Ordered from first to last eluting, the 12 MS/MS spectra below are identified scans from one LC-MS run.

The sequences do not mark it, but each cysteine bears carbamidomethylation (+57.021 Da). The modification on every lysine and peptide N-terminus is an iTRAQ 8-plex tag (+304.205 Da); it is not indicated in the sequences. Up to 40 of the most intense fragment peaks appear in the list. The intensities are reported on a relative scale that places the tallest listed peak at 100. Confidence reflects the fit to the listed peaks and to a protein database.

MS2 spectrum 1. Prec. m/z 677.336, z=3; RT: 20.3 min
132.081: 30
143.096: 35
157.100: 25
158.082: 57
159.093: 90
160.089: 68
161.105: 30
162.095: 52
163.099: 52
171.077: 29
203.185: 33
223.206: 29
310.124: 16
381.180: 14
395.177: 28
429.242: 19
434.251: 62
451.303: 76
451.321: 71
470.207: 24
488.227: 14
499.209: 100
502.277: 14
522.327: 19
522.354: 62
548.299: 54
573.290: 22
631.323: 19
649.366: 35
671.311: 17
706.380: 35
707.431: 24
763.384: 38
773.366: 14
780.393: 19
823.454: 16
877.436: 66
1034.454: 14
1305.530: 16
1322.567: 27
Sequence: ENTGGNNSEDWAK, very high
Fragment assignments:
159.093 imm. W
434.251 b1+
451.321 y1+
522.354 y2+
548.299 b2+
706.380 b4+
763.384 b5+
823.454 y4+
877.436 b6+
1305.530 b10-NH3+
1322.567 b10+

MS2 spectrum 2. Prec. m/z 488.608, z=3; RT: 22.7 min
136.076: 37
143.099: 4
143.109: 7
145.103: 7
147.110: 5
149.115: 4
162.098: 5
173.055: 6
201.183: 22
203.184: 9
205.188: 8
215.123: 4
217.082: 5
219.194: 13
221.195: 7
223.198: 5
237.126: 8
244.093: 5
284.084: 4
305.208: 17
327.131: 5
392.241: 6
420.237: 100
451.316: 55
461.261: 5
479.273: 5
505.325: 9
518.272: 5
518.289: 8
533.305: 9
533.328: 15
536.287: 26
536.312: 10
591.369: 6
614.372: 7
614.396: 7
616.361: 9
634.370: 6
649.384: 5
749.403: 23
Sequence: DITDTYK, very high
Fragment assignments:
136.076 imm. Y
217.082 internal TD
392.241 a1+
420.237 b1+
451.316 y1+
505.325 a2+
533.328 b2+
614.372 y2+
616.361 b3-H2O+
634.370 b3+
749.403 b4+

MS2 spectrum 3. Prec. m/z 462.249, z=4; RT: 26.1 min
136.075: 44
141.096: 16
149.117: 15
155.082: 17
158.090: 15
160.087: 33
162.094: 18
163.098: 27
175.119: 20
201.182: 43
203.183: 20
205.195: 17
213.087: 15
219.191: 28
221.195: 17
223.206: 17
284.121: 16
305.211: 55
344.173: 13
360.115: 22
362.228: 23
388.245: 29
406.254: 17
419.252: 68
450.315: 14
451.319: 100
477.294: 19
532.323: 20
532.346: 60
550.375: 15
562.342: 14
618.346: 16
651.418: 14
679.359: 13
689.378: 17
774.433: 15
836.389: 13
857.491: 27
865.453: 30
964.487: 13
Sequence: TAPDM(+15.99)IPGEYK, high
Fragment assignments:
136.075 imm. Y
305.211 cleaved tag
406.254 b1+
451.319 y1+
477.294 b2+
689.378 b4+

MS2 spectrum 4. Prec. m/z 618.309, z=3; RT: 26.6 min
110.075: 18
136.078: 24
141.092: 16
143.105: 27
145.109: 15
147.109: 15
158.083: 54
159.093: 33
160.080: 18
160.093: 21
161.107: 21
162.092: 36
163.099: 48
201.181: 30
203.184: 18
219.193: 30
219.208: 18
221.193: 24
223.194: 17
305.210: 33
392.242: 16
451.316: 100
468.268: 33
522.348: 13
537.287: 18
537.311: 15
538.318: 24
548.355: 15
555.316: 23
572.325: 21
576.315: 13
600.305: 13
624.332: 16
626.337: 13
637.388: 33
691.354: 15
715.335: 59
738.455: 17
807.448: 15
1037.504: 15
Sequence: YSCPSESTWK, very high
Fragment assignments:
136.078 imm. Y
159.093 imm. W
305.210 cleaved tag
451.316 y1+
468.268 b1+
555.316 b2+
637.388 y2+
715.335 b3+
738.455 y3+

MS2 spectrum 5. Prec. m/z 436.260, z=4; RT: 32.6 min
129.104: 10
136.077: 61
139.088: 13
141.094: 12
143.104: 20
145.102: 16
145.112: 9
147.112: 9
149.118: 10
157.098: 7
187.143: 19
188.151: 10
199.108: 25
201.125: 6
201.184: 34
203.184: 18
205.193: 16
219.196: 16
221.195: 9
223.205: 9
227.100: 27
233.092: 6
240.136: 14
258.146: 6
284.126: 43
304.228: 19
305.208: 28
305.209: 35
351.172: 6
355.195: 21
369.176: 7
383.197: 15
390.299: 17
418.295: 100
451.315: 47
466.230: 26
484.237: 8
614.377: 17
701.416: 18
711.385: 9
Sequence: LPEGVTINYK, high
Fragment assignments:
136.077 imm. Y
240.136 internal GVT-H2O
258.146 internal GVT
284.126 internal PEG
390.299 a1+
418.295 b1+
451.315 y1+
484.237 internal PEGVT
614.377 y2+
701.416 b4+
711.385 y3-NH3+

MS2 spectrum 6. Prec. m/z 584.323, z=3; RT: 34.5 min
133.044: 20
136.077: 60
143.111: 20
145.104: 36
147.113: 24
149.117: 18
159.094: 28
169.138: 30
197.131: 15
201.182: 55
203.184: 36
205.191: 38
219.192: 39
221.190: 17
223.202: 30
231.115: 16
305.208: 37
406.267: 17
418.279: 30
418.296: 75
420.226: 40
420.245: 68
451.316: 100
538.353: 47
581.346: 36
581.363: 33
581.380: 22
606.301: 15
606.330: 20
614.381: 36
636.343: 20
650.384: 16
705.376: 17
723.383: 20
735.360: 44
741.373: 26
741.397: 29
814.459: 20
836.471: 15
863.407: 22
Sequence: LYCPVEFSK, very high
Fragment assignments:
133.044 imm. C(cam)
136.077 imm. Y
418.296 b1+
451.316 y1+
538.353 y2+
581.363 b2+
723.383 b3-H2O+
741.397 b3+
814.459 y4+

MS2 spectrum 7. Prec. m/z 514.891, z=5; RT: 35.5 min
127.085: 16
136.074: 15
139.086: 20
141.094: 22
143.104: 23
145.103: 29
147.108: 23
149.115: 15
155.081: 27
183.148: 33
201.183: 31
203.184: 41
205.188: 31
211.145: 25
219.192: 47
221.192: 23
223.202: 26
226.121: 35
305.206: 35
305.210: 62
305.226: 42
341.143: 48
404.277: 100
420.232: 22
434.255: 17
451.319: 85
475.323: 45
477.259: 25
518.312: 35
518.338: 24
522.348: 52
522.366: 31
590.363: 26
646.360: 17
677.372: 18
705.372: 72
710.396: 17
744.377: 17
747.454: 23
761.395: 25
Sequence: VNAGDQPGADLGPLITPQAK, high
Fragment assignments:
305.210 cleaved tag
341.143 internal DQP
404.277 b1+
451.319 y1+
518.312 b2+
522.348 y2+
646.360 b4+
744.377 b5-NH3+
747.454 y4+
761.395 b5+

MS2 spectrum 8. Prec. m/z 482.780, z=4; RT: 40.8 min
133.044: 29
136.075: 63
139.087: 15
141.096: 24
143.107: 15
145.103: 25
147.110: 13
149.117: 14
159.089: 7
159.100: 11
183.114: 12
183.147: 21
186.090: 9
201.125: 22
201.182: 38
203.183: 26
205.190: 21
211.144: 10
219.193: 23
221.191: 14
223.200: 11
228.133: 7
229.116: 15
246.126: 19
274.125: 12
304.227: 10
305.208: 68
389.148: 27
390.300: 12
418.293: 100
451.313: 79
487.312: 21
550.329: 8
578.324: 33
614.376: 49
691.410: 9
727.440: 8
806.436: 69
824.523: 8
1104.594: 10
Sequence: ICLDLNAPLYK, very high
Fragment assignments:
133.044 imm. C(cam)
136.075 imm. Y
183.147 internal PL-CO
211.144 internal PL
228.133 internal LN
229.116 internal LD
305.208 cleaved tag
389.148 internal CLD
390.300 a1+
418.293 b1+
451.313 y1+
550.329 a2+
578.324 b2+
614.376 y2+
691.410 b3+
806.436 b4+
824.523 y4+
1104.594 b7+

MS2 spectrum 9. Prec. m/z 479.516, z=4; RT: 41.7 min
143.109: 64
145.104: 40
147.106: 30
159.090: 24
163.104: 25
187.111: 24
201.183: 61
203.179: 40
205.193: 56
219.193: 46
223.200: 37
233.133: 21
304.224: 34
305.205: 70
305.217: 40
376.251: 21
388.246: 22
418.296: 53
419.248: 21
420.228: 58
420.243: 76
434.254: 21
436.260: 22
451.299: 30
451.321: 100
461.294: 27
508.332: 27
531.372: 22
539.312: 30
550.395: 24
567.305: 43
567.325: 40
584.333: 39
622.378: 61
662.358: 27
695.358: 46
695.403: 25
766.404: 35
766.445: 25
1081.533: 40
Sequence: DFQAISDVIGNK, high
Fragment assignments:
420.243 b1+
451.321 y1+
539.312 a2+
567.305 b2+
622.378 y3+
695.358 b3+
766.404 b4+
1081.533 b7+

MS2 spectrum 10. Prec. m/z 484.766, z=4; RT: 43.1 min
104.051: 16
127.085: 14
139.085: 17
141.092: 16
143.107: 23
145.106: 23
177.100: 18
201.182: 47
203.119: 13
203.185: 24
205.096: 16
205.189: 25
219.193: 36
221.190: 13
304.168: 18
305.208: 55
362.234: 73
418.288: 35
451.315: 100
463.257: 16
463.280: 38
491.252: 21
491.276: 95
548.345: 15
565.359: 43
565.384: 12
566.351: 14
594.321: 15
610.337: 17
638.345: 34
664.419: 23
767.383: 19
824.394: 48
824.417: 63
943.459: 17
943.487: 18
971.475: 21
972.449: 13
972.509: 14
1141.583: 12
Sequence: GEFEGFVAMVNK, very high
Fragment assignments:
104.051 imm. M
177.100 internal GF-CO
205.096 internal GF
304.168 internal GFV
362.234 b1+
451.315 y1+
463.280 a2+
491.276 b2+
565.359 y2+
638.345 b3+
664.419 y3+
767.383 b4+
824.417 b5+
943.487 a6+
971.475 b6+
1141.583 b8+

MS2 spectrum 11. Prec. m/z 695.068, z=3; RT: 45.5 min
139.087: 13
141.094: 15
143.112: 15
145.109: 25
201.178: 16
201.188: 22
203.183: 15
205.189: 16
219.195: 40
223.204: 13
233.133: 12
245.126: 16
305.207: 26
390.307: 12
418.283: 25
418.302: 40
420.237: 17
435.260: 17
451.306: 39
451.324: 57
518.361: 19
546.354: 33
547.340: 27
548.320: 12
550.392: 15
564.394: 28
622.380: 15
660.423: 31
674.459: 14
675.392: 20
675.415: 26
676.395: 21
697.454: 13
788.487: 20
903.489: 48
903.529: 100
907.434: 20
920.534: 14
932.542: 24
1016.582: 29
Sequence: LQEIDIFNNQLK, very high
Fragment assignments:
390.307 a1+
418.302 b1+
451.324 y1+
518.361 a2+
546.354 b2+
564.394 y2+
675.392 b3+
788.487 b4+
903.489 b5+
903.529 y5-NH3+
920.534 y5+
1016.582 b6+

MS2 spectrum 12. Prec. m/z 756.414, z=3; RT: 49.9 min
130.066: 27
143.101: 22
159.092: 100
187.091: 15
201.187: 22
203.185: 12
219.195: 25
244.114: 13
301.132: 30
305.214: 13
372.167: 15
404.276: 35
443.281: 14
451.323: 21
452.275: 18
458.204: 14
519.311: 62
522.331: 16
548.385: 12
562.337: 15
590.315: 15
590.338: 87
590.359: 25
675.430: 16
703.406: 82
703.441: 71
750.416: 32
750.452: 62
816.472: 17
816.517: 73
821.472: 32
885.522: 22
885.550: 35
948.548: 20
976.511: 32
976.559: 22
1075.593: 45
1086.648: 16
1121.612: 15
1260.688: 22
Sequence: VDAILCVAGGWAGGNAK, very high
Fragment assignments:
159.092 imm. W
301.132 internal GGW
305.214 cleaved tag
372.167 internal AGGW
404.276 b1+
451.323 y1+
519.311 b2+
590.338 b3+
703.441 b4+
750.416 prec-H2O+++
750.452 y5+
816.517 b5+
821.472 y6+
948.548 a6+
976.559 b6+
1075.593 b7+
1121.612 y9+
1260.688 b10+

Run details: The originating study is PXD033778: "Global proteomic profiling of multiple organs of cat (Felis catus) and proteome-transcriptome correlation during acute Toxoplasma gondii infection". The material is from Felis catus. Sample details: time: 7 days post-infection. Proteolysis was carried out with trypsin. Note that the instrument was TripleTOF 5600.